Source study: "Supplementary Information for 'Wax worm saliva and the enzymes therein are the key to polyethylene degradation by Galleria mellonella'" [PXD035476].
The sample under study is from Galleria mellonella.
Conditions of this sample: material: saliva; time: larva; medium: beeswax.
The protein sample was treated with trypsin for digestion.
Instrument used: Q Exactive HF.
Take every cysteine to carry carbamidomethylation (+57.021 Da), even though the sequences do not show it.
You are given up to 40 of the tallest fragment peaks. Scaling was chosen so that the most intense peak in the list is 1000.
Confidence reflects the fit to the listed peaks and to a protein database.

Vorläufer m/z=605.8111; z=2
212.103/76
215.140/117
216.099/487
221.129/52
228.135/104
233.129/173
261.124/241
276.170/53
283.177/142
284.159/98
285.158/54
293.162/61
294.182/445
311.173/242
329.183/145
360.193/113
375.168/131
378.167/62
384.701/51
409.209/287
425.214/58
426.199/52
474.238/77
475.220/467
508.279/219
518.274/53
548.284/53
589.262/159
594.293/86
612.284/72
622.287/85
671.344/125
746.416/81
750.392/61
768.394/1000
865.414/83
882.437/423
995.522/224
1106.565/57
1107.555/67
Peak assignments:
y2: 294.182
y3: 409.209
y4: 508.279
y5: 671.344
y6: 768.394
y6++: 384.701
y7: 882.437
y8: 995.522
b2: 216.099
b3: 329.183
y2-H2O: 276.170
y7-NH3: 865.414
b3-H2O: 311.173
b4-H2O: 425.214
b4-NH3: 426.199
int(NP): 212.103
int(TL): 215.140
int(LN): 228.135
int(PY-CO): 233.129
int(PY): 261.124
int(PYV): 360.193
int(NPY): 375.168
int(YVN[Deamidated]): 378.167
int(NPYV): 474.238
int(PYVN[Deamidated]): 475.220
int(PYVN[Deamidated]F): 622.287
Candidate sequences:
#1 NTLNPYVN[Deamidated]FK (99%)
Modifications: deamidation on N8
Molecular formula: C56H83N13O17
Theoretical neutral mass: 1209.6030 Da
Precursor error: +3.8 ppm
Matched intensity: 83%
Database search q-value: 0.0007
From protein: Apolipophorin isoform X1 (LOC113521068, A0A6J1X726)
Position in protein: 1191-1200